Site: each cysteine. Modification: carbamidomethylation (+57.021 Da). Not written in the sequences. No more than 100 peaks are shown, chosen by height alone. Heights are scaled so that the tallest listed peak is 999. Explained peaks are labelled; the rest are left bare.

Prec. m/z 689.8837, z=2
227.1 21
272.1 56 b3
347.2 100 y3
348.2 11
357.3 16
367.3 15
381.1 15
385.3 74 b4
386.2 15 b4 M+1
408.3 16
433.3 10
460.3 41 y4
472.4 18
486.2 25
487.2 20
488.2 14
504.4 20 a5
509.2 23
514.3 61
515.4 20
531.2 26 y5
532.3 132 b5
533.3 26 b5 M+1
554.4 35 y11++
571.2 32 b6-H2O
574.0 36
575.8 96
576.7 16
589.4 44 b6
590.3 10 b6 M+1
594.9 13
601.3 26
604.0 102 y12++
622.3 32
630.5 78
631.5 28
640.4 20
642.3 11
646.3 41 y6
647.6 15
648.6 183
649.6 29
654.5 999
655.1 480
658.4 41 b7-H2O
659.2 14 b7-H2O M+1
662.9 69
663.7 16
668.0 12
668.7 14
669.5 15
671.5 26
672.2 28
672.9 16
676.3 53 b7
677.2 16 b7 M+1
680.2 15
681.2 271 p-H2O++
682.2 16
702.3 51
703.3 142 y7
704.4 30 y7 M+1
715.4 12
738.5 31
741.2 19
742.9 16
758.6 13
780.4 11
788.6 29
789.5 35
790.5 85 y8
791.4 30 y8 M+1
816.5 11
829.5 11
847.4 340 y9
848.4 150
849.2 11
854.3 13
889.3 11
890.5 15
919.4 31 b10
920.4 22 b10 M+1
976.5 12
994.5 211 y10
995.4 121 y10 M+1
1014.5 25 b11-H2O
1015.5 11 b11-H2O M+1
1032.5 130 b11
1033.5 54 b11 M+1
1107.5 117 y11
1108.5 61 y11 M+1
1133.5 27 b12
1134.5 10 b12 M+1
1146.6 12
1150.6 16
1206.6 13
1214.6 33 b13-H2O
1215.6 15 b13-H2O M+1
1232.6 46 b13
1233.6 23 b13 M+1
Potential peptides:
  TAVLFGSGDAITVK (prob. 99%)
Modifications: none | Calculated mass: 1377.7504 Da | Error: +1.8 ppm | Share of listed intensity explained: 47% | Bond coverage: 12 of 13 | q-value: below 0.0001 | Observed mass: 1377.753 Da

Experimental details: Origin (species): Eubacterium limosum. Sample conditions: strain: ATCC 8486; genome: CP019962.1; material: cells; treatment: gamma-butyrobetaine as growth substrate; dose: 50 mM; medium: defined anaerobic low salt medium. The protein sample was treated with trypsin for digestion. Spectra were acquired on Orbitrap Fusion. Fragment masses are of low resolution, good to about 0.5 m/z.